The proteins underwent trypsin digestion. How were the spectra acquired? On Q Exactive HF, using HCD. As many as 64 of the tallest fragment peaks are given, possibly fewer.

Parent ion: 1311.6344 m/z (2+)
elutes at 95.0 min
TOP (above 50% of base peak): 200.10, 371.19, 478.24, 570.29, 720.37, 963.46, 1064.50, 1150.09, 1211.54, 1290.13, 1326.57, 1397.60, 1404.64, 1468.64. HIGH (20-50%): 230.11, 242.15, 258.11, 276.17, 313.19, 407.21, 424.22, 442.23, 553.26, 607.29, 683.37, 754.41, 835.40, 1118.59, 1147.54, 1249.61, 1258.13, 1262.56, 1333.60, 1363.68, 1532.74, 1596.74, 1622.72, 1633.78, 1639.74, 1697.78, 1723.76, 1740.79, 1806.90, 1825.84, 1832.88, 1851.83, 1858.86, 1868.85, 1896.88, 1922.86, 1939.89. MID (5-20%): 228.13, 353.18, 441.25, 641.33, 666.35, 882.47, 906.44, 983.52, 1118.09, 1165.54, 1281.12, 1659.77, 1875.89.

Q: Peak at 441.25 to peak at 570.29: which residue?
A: A difference of 129.04 is observed; it matches glutamate (E), residue mass 129.04.

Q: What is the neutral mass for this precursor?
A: The value is 2621.254 Da, the product of (m/z − 1.00728) and 2.

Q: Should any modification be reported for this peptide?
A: Yes (carbamylation on K10 and oxidation on M14).

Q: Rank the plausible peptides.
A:
#1 AQLQEIAQTK[+43.0058]AADM[+15.9949]TGADIEAMTR (prob. 90%)

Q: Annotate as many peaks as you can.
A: b(2) = 200.10, int QT = 230.11, int QL = 242.15, int QE = 258.11, y(2) = 276.17, b(3) = 313.19, int LQE-H2O = 353.18, int LQE = 371.19, y(3) = 407.21, b(4)-NH3 = 424.22, b(4) = 441.25, int QEIA = 442.23, y(4) = 478.24, b(5)-NH3 = 553.26, b(5) = 570.29, y(5) = 607.29, b(6)-NH3 = 666.35, b(6) = 683.37, y(6) = 720.37, b(7) = 754.41, y(7) = 835.40, b(8) = 882.47, y(8) = 906.44, y(9) = 963.46, b(9) = 983.52, y(10) = 1064.50, y(11)-CH4SO = 1147.54, b(22)-NH3^2 = 1165.54, y(11) = 1211.54, y(12)-CH4SO = 1262.56, y(12) = 1326.57, y(13)-CH4SO = 1333.60, y(13) = 1397.60, y(14)-CH4SO = 1404.64, y(14) = 1468.64, y(15)-NH3 = 1622.72, y(15) = 1639.74, y(16)-NH3 = 1723.76, y(16) = 1740.79, y(17)-NH3 = 1851.83, y(17) = 1868.85, y(18)-CH4SO = 1875.89, y(18)-NH3 = 1922.86, y(18) = 1939.89